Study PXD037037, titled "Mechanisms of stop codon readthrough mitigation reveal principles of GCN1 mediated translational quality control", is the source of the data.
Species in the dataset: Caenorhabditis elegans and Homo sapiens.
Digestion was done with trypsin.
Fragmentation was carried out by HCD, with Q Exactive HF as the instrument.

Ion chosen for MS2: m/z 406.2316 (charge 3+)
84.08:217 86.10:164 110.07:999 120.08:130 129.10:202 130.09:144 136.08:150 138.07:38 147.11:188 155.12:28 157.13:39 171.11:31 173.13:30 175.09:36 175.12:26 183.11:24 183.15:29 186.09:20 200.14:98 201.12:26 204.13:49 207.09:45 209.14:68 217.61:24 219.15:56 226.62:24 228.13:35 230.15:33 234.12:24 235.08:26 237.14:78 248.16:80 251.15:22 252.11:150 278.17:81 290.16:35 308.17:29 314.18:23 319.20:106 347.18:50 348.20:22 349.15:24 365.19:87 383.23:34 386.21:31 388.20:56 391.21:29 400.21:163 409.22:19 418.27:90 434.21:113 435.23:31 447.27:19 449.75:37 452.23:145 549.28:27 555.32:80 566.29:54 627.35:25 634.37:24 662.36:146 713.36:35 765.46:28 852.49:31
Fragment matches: 147.11 -> y1 +K | 248.16 -> y2 +T | 319.20 -> y3 +A | 418.27 -> y4 +V | 555.32 -> y5 +H | 278.17 -> y5^2 | 765.46 -> y7 +PL | 383.23 -> y7^2 | 852.49 -> y8 +S | 252.11 -> b2 +HN | 365.19 -> b3 +I | 452.23 -> b4 +S | 226.62 -> b4^2 | 549.28 -> b5 +P | 662.36 -> b6 +L | 400.21 -> b7^2 +H | 449.75 -> b8^2 +V | 129.10 -> y1-H2O | 130.09 -> y1-NH3 | 230.15 -> y2-H2O | 201.12 -> y4-NH3^2 | 235.08 -> b2-NH3 | 347.18 -> b3-H2O | 434.21 -> b4-H2O | 217.61 -> b4-H2O^2 | 391.21 -> b7-H2O^2 | 634.37 -> a6 | 171.11 -> int. VA | 200.14 -> int. NI-CO | 209.14 -> int. HV-CO | 228.13 -> int. NI | 237.14 -> int. HV | 251.15 -> int. LH | 308.17 -> int. HVA | 348.20 -> int. PLH | 409.22 -> int. HVAT | 447.27 -> int. PLHV | 84.08 -> K-NH3 immonium | 86.10 -> L/I immonium | 110.07 -> H immonium
Sequences that fit:
- HNISPLHVATK, probability 0.99
Mods: none | Chemical formula: C54H89N17O15 | Explained intensity: 79% | Backbone bonds with an ion: 9 of 10 | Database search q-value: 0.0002 | Species: Caenorhabditis elegans | Stretches of unproven order: H1-N2